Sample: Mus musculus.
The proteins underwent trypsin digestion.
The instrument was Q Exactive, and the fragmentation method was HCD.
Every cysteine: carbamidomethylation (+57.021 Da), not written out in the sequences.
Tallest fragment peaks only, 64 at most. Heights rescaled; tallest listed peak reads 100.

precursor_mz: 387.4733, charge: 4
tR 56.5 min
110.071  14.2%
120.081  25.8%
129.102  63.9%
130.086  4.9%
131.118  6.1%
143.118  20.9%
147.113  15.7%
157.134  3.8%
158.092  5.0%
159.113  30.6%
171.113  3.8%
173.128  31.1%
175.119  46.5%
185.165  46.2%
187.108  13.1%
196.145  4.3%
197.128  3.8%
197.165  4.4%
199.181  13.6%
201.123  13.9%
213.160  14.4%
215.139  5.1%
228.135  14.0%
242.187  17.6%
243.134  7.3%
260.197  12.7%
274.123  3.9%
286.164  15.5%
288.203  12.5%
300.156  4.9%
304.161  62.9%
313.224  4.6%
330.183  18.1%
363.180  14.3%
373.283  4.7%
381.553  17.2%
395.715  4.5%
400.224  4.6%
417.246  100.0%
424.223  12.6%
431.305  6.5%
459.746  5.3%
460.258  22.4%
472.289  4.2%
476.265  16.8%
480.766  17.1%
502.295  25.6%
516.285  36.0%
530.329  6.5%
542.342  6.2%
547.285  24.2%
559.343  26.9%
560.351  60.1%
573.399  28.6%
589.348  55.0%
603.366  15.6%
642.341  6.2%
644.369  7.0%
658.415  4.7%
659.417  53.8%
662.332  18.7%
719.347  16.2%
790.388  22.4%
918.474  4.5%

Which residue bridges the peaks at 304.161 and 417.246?
The distance between the peaks is 113.085, which fits the residue mass of leucine or isoleucine (L/I), 113.084.

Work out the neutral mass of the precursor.
The value is 1545.864 Da, the product of (m/z − 1.00728) and 4.

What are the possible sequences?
{"IKAPQDHIGAVLER": "99%"}

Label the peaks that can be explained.
y3 = 417.246 | y2 = 304.161 | y1 = 175.119 | b10^2+ = 516.285 | b2 = 242.187 | b9^2+ = 480.766 | imm(H) = 110.071 | internal-GAV = 228.135 | y6 = 644.369 | y1-NH3 = 158.092 | y3-NH3 = 400.224 | b3 = 313.224 | b7^2+ = 395.715 | b4-NH3^2+ = 197.128

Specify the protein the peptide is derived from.
Nucleolar GTP-binding protein 2 (Gnl2, Q99LH1), residues 387 to 400.

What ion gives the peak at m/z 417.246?
The peak at m/z 417.246 belongs to y3, i.e. the last 3 residues (LER), charge 1+.